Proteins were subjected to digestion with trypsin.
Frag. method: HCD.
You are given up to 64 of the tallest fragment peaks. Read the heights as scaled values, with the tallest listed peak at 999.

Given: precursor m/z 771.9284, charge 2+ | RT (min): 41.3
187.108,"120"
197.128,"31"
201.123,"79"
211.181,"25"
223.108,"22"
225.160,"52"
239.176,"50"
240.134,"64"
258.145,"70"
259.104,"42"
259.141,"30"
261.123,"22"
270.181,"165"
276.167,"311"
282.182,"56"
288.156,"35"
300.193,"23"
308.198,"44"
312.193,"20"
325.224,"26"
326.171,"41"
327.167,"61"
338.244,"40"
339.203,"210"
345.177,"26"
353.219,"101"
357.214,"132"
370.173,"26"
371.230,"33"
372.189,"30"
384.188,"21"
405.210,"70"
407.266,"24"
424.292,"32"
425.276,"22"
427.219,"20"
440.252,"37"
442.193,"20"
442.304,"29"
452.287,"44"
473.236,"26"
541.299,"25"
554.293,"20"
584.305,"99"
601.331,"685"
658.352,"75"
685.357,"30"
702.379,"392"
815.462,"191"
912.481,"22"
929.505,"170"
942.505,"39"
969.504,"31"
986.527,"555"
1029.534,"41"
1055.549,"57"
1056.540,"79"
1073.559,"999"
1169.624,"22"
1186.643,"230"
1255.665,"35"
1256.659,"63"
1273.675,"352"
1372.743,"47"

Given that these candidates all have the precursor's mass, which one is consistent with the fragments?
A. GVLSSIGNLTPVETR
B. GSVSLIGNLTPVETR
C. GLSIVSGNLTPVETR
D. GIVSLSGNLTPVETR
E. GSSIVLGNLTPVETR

(D)
Ion types: b and y; matched: 11 for A, 7 for B, 11 for C, 13 for D and 8 for E.

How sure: firm
Explained peaks: 276.17 is y2+, 405.21 is y3+, 601.33 is y5+, 702.38 is y6+, 815.46 is y7+, 929.51 is y8+, 986.53 is y9+, 1073.56 is y10+, 1186.64 is y11+, 1273.68 is y12+, 1372.74 is y13+, 270.18 is b3+, 357.21 is b4+, 259.14 is y2-NH3+, 584.31 is y5-NH3+, 685.36 is y6-NH3+, 912.48 is y8-NH3+, 969.50 is y9-NH3+, 1055.55 is y10-H2O+, 1056.54 is y10-NH3+, 1169.62 is y11-NH3+, 1255.67 is y12-H2O+, 1256.66 is y12-NH3+, 339.20 is b4-H2O+, 452.29 is b5-H2O+, 187.11 is int(VS), 197.13 is int(PV), 201.12 is int(SL), 240.13 is int(LSG-H2O), 258.15 is int(LSG), 259.10 is int(SGN), 282.18 is int(IVS-H2O), 288.16 is int(SLS), 300.19 is int(IVS), 312.19 is int(LTP), 326.17 is int(PVE), 345.18 is int(SLSG), 372.19 is int(LSGN), 427.22 is int(TPVE)